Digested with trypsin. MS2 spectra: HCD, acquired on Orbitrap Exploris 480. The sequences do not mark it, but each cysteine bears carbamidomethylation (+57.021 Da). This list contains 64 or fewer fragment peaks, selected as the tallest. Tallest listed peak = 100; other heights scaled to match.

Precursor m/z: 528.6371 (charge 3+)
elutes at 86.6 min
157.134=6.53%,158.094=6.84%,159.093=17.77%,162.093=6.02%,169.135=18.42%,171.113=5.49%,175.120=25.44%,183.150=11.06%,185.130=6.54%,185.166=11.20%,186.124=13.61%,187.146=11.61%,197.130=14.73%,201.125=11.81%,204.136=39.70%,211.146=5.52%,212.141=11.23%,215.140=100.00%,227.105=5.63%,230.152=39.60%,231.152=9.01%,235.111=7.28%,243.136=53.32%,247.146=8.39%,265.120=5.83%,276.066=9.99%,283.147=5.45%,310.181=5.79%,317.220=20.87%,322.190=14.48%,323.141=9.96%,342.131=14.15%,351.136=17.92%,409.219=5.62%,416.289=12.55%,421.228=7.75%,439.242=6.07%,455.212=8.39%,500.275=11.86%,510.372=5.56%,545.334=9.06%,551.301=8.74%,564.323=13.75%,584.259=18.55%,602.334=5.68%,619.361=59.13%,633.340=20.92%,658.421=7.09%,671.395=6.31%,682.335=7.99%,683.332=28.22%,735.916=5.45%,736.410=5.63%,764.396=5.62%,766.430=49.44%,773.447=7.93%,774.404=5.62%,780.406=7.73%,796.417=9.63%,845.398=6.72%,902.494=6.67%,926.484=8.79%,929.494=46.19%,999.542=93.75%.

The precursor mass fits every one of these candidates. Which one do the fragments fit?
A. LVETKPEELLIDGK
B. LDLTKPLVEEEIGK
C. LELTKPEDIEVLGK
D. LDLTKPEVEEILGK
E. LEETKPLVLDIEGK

C
Matched b and y fragment ions: 5 for A, 3 for B, 14 for C, 3 for D and 5 for E.

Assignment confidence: high, 99%
Fragment ions:
- 215.140: a2
- 999.542: y9
- 243.136: b2
- 204.136: y2
- 683.332: PEDIEV internal
- 317.220: y3
- 584.259: PEDIE internal
- 342.131: PED internal
- 564.323: y10(2+)
- 186.124: y2-H2O
- 416.289: y4
- 500.275: y9(2+)
- 545.334: y5
- 926.484: b8
- 773.447: y7
- 658.421: y6
- 902.494: y8
- 671.395: y12(2+)
- 735.916: y13(2+)
Apparently also in the isolation window: KYFPLSFR (2+), giving y1 175.120, y2 322.190, y3 409.219, y5 619.361, b6 736.410, y6 766.430, y7 929.494